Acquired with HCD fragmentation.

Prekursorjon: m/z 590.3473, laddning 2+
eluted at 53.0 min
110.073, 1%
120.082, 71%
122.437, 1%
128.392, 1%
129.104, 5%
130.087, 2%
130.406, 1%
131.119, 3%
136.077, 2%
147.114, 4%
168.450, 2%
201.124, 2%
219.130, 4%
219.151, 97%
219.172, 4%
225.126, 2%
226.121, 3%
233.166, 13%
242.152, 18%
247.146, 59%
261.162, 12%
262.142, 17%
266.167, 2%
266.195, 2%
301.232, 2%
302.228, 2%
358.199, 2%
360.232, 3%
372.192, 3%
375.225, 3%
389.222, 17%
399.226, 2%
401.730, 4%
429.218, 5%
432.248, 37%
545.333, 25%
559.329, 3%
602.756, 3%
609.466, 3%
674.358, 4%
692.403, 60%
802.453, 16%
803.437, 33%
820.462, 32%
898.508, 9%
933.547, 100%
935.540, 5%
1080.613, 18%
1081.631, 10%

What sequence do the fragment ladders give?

The 2+ precursor ion, m/z 590.3473, has neutral mass 1178.680 Da.

y series from the C-terminal end, starting value H2O + H+ (19.018):
y1 147.114: +128.096 = K
y2 262.142: +115.028 = D
y3 375.225: +113.083 = L/I
y4 432.248: +57.023 = G
y5 545.333: +113.085 = L/I
y6 692.403: +147.070 = F
y7 820.462: +128.059 = Q
y8 933.547: +113.085 = L/I
y9 1080.613: +147.066 = F
From the end of the y ladder to the whole peptide (MH+): 99.07 = V

The b ions, taken from the N-terminus, build up from a proton (1.007):
b2 247.146: +246.139 = possibly F + V
b3 360.232: +113.086 = L/I

Peptide match VFLQFLGLDK; calc. mass 1178.670 Da. The ladders do not distinguish L from I.

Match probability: 99%
Assigned peaks:
147.114,y1
262.142,y2
375.225,y3
432.248,y4
545.333,y5
692.403,y6
820.462,y7
933.547,y8
1080.613,y9
247.146,b2
360.232,b3
129.104,y1-H2O
130.087,y1-NH3
358.199,y3-NH3
802.453,y7-H2O
803.437,y7-NH3
401.730,y7-H2O++
219.151,a2
233.166,internal FL-CO
242.152,internal LQ
261.162,internal FL
389.222,internal FLQ
399.226,internal LGLD
120.082,imm(F)